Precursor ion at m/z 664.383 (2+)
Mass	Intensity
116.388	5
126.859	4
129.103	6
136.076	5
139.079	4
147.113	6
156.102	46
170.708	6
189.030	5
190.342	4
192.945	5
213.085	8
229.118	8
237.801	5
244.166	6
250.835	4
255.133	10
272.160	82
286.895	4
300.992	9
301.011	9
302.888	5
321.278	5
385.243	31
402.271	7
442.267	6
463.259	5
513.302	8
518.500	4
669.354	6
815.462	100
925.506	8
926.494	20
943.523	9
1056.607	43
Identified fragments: {"y1": 147.113, "y7": 815.462, "y8": 943.523, "y9": 1056.607, "b2": 272.160, "b3": 385.243, "b4": 513.302, "y1-H2O": 129.103, "y8-H2O": 925.506, "y8-NH3": 926.494, "y8-H2O^2+": 463.259, "b2-NH3": 255.133, "a2": 244.166, "int(K(lac)LQ)": 442.267, "int(PIESNK)": 669.354}
Top hit: AK(lac)LQPIESNKK (40%) or none of these (60%)

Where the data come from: Material from Frankliniella sp. BIOUG14947-G11 was analysed. Conditions of this sample: material: whole insect; extract: anti-lactyllysine immunoaffinity enrichment. The digestion used trypsin. Instrument: Q Exactive HF; fragmentation: HCD.